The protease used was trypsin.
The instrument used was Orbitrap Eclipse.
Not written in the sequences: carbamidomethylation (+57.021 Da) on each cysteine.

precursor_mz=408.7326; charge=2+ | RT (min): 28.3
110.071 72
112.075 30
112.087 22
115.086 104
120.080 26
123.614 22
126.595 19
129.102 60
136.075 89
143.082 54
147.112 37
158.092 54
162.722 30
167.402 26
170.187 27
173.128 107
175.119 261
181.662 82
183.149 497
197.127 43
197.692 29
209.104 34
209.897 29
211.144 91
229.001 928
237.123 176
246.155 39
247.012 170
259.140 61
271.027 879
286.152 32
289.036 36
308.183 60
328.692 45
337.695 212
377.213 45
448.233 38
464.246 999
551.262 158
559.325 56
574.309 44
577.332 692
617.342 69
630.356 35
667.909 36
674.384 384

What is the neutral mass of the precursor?
M = (m/z − 1.00728) × 2 = 815.451 Da.

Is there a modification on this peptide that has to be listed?
No modifications to list.

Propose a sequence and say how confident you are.
#1 AAPLSTTR [99%]

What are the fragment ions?
| m/z | ion |
|---|---|
| 175.119 | y1 |
| 377.213 | y3 |
| 464.246 | y4 |
| 577.332 | y5 |
| 674.384 | y6 |
| 337.695 | y6++ |
| 143.082 | b2 |
| 158.092 | y1-NH3 |
| 259.140 | y2-NH3 |
| 559.325 | y5-H2O |
| 328.692 | y6-H2O++ |
| 115.086 | a2 |
| 183.149 | internal PL-CO |
| 211.144 | internal PL |
| 112.087 | Imm-R-NH3 |

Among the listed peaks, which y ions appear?
y1, y3, y4, y5 and y6.

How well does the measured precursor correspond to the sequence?
+0.6 ppm, based on a calculated m/z of 408.7323.

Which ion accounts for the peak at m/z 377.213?
It is y3 at m/z 377.213: the last 3 residues (TTR), charge 1+.